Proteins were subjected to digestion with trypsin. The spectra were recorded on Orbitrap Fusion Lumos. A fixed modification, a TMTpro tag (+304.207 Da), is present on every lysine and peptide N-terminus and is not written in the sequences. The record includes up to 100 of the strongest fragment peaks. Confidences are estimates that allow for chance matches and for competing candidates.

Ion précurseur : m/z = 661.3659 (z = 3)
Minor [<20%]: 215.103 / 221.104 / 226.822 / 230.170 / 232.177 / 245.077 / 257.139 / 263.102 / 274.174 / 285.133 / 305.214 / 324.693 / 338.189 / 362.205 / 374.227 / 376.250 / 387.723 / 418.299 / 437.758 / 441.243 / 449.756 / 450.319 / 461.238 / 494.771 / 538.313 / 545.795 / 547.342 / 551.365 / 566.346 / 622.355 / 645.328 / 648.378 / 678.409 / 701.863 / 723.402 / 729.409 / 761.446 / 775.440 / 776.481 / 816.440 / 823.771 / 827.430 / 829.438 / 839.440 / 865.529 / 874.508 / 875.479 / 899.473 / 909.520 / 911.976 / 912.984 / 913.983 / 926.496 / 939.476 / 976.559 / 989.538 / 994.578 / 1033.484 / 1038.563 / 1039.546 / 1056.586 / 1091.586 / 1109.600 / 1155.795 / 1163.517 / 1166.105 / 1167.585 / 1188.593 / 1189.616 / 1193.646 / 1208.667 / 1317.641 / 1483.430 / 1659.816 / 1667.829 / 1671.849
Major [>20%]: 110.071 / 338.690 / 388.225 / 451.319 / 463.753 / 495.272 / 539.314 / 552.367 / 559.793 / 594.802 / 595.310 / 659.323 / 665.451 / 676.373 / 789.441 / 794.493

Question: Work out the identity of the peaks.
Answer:
| m/z | ion |
|---|---|
| 552.37 | y2 |
| 451.32 | y1 |
| 110.07 | immonium H |
| 789.44 | b4 |
| 665.45 | y3 |
| 594.80 | b7 2+ |
| 463.75 | b5 2+ |
| 794.49 | y4 |
| 659.32 | b8 2+ |
| 909.52 | y5 |
| 1056.59 | y6 |
| 418.30 | b1 |
| 761.45 | a4 |
| 547.34 | b2 |
| 441.24 | y8 3+ |
| 305.21 | tag ion |
| 776.48 | y4-H2O |
| 926.50 | b5 |
| 1317.64 | b8 |
| 1193.65 | y7 |
| 1188.59 | b7 |

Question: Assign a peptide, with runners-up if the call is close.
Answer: LENQHFDEITK - very strong